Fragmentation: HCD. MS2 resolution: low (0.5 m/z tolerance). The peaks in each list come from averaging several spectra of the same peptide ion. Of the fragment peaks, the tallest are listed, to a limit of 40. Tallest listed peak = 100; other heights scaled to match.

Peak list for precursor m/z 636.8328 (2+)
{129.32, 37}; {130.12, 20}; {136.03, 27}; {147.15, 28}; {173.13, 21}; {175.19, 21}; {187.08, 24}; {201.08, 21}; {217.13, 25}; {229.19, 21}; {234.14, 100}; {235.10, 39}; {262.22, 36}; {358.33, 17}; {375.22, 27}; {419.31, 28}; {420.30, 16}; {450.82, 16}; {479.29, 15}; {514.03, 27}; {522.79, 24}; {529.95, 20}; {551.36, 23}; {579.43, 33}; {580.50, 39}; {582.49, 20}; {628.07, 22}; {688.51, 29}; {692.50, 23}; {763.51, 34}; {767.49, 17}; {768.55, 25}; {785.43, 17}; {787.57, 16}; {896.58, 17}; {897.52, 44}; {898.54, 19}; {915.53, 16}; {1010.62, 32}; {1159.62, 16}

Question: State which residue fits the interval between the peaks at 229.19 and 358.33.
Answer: The residue matching the gap of 129.14 is glutamate (E), residue mass 129.04.

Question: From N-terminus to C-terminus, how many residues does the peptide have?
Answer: 12 residues in total.

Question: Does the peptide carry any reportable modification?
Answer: No.

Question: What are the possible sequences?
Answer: IDEGAVHAVFSK (high, 99%)

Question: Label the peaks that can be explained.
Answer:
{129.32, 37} [unassigned]; {130.12, 20} [unassigned]; {136.03, 27} [unassigned]; {147.15, 28} [y1]; {173.13, 21} [unassigned]; {175.19, 21} [unassigned]; {187.08, 24} [unassigned]; {201.08, 21} [a2]; {217.13, 25} [y2-NH3]; {229.19, 21} [b2]; {234.14, 100} [y2]; {235.10, 39} [unassigned]; {262.22, 36} [unassigned]; {358.33, 17} [b3]; {375.22, 27} [unassigned]; {419.31, 28} [unassigned]; {420.30, 16} [unassigned]; {450.82, 16} [unassigned]; {479.29, 15} [unassigned]; {514.03, 27} [unassigned]; {522.79, 24} [y10²⁺]; {529.95, 20} [unassigned]; {551.36, 23} [y5]; {579.43, 33} [unassigned]; {580.50, 39} [y11²⁺]; {582.49, 20} [unassigned]; {628.07, 22} [precursor-H2O²⁺]; {688.51, 29} [y6]; {692.50, 23} [unassigned]; {763.51, 34} [unassigned]; {767.49, 17} [unassigned]; {768.55, 25} [unassigned]; {785.43, 17} [unassigned]; {787.57, 16} [y7]; {896.58, 17} [unassigned]; {897.52, 44} [unassigned]; {898.54, 19} [unassigned]; {915.53, 16} [y9]; {1010.62, 32} [unassigned]; {1159.62, 16} [y11]

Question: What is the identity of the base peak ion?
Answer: The peak at m/z 234.14 is assigned to y2, which represents the last 2 residues (SK), charge 1+.

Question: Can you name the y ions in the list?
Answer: y1, y2, y5, y6, y7, y9, y10 and y11.